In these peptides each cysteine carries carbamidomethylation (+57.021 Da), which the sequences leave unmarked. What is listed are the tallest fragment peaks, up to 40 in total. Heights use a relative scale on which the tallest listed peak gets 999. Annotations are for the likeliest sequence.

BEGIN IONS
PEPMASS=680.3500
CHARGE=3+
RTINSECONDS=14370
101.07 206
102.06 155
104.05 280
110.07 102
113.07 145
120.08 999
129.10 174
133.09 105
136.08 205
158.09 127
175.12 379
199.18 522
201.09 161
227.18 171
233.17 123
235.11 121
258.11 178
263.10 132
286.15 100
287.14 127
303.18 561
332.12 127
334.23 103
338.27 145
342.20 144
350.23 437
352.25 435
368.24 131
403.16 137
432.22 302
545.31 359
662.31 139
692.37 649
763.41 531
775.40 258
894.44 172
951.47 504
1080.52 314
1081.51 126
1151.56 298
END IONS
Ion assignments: 175.12 [y1] | 303.18 [y2] | 432.22 [y3] | 545.31 [y4] | 692.37 [y5] | 763.41 [y6] | 894.44 [y7] | 951.47 [y8] | 1080.52 [y9] | 1151.56 [y10] | 227.18 [b2] | 342.20 [b3] | 775.40 [b7] | 158.09 [y1-NH3] | 286.15 [y2-NH3] | 199.18 [a2] | 201.09 [int. AE] | 235.11 [int. FS] | 258.11 [int. EQ] | 263.10 [int. DF] | 287.14 [int. SAQ] | 101.07 [immonium Q] | 102.06 [immonium E] | 104.05 [immonium M] | 120.08 [immonium F]
Interpretation: LIDFSAQIAEGMAFIEQR [99%]
PTMs: none | Molecular formula: C91H143N23O28S | Calculated monoisotopic mass: 2038.0194 Da | Matched intensity: 75% | Cleavages seen: 13 of 17 | Measured neutral mass: 2038.028 Da | Residues the ladder does not order: F4-Q7

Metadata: The sample was obtained from Homo sapiens. Proteolysis was carried out with trypsin. Frag. method: HCD.